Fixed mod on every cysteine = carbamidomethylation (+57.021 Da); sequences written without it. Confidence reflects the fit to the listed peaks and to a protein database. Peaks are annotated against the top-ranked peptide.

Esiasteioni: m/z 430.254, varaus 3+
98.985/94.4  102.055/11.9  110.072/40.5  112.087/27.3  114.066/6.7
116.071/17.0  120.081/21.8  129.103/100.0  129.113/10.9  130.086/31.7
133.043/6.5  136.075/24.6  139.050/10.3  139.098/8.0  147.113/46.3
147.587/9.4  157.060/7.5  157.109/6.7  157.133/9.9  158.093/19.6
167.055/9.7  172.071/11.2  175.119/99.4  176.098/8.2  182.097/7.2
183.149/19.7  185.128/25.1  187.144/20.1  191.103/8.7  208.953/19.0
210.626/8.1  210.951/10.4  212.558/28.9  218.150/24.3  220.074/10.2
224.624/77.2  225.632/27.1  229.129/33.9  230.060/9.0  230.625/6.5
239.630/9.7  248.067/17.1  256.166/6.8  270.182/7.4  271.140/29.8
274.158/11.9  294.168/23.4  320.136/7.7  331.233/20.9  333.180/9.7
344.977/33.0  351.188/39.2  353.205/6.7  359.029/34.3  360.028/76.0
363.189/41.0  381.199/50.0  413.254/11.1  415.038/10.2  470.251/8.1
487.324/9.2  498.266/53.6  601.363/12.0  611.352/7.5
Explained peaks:
110.072 → immonium H
112.087 → immonium R-NH3
129.103 → y1-H2O+
129.113 → a1+
130.086 → y1-NH3+
147.113 → y1+
147.587 → b2++
182.097 → b3-H2O++
191.103 → b3++
218.150 → y2+
230.625 → b4-H2O++
239.630 → b4++
270.182 → GVL internal
271.140 → NGV internal
294.168 → b2+
331.233 → y3+
353.205 → a3+
363.189 → b3-H2O+
381.199 → b3+
487.324 → y5+
601.363 → y6+
Top hit: RHSPPLNGVLAK
Chance of being right: 99%
Calculated monoisotopic mass: 1287.7412 Da
Bond coverage: 8 of 11
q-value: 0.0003

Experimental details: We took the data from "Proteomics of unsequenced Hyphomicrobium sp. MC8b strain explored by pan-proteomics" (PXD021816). organism=Hyphomicrobium sp. MC8b. Recorded for this sample: strain: MC8b; material: cells; medium: mineral minimal medium; time: exponential phase; genome: PRJEB40967. For digestion, trypsin was used. The data come from Q Exactive HF.